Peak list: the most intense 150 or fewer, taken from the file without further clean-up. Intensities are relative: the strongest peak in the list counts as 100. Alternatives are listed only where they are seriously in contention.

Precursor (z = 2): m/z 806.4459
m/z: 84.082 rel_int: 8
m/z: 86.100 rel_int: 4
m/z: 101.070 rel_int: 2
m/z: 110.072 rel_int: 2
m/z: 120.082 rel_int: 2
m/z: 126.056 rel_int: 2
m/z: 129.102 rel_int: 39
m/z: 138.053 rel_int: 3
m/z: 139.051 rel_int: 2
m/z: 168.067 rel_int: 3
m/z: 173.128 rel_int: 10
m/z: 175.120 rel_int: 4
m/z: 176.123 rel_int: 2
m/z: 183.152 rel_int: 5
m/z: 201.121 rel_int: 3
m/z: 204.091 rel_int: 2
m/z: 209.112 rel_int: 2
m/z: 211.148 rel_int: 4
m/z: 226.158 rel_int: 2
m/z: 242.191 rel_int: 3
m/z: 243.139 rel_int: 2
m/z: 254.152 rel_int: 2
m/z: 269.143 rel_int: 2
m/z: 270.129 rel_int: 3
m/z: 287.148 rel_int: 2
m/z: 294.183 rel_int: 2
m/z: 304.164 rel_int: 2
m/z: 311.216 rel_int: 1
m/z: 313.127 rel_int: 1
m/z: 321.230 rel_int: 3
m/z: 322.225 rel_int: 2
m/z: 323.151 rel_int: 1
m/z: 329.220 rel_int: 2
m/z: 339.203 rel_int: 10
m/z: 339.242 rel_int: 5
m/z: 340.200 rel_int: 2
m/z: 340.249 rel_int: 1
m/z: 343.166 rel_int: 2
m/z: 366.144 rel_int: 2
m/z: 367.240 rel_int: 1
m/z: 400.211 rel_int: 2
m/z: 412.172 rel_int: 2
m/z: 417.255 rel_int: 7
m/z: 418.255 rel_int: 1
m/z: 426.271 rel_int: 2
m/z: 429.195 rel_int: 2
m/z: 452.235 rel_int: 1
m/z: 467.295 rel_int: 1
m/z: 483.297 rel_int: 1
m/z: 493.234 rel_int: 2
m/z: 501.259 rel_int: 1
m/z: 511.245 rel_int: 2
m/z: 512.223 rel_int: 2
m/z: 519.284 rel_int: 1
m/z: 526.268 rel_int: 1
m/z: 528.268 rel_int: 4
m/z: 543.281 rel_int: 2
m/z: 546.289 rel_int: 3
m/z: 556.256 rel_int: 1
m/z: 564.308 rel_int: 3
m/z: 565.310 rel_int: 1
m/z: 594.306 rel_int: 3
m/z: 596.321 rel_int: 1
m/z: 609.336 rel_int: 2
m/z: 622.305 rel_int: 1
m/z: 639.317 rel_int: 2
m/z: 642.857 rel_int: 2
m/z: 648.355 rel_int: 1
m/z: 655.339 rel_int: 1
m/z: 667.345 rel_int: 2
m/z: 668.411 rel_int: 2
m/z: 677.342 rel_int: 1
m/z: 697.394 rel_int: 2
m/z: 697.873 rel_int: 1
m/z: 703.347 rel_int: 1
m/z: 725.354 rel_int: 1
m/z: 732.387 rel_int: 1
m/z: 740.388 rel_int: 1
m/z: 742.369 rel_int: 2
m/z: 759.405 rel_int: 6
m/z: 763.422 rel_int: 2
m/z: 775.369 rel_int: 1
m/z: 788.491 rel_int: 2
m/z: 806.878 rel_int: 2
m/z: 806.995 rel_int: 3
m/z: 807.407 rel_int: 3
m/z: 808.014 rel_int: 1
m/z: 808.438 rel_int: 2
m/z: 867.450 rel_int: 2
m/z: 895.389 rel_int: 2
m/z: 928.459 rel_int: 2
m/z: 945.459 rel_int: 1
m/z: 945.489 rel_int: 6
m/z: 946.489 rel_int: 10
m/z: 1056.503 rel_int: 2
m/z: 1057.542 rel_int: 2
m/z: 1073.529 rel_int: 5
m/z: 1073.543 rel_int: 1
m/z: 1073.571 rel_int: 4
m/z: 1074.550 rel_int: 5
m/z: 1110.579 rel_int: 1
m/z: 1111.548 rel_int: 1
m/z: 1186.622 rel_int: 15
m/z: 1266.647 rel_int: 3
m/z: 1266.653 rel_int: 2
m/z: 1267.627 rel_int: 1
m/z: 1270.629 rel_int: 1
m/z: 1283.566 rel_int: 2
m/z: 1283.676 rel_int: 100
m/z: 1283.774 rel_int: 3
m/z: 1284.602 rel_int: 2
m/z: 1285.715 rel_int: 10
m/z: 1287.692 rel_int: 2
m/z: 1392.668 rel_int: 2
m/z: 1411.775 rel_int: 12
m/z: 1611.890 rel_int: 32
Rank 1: SIKPLQWNVELER - 99%
Share of listed intensity explained: 56%
Backbone bonds with an ion: 10 of 12
Order not shown by the fragments: S1-I2, N8-V9
Assignments: 1283.676 is y10, 1611.890 is precursor, 1186.622 is y9, 1411.775 is y11, 339.203 is internal PLQ, 173.128 is a2, 84.082 is imm K-NH3, 417.255 is y3, 759.405 is y6, 945.489 is y7, 183.152 is internal PL-CO, 339.242 is internal IKP, 175.120 is y1, 211.148 is internal PL, 242.191 is internal IK, 546.289 is y4, 1266.647 is y10-NH3, 201.121 is b2, 101.070 is imm Q, 742.369 is y6-NH3, 429.195 is internal QWN, 1056.503 is y8-NH3, 426.271 is b4, 928.459 is y7-NH3, 226.158 is internal KP, 343.166 is internal NVE, 243.139 is internal EL, 329.220 is b3, 304.164 is y2, 697.394 is y11-H2O++, 697.873 is y11-NH3++, 467.295 is internal KPLQ, 1073.543 is y8, 311.216 is b3-H2O, 340.249 is internal IKP isotope, 418.255 is y3 isotope

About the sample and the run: Source species: Schistosoma haematobium. First in-depth proteomic characterisation of Schistosoma haematobium extracts that interact with the host: adult excretory/secretory products, adult tegument, egg excretory/secretory products and soluble egg antigens. Adult ES, tegument and egg ES were fractionated by OFFGEL electrophoresis into 24 fractions per replicate, while soluble egg antigen samples were digested in solution; numbers of replicates differ between extracts. Sample conditions: run type: fraction series; strain: Egyptian strain; extract: OFFGEL fraction, trypsin digest; fraction: 12. For digestion, trypsin was used. Mass spectrometer: TripleTOF 5600.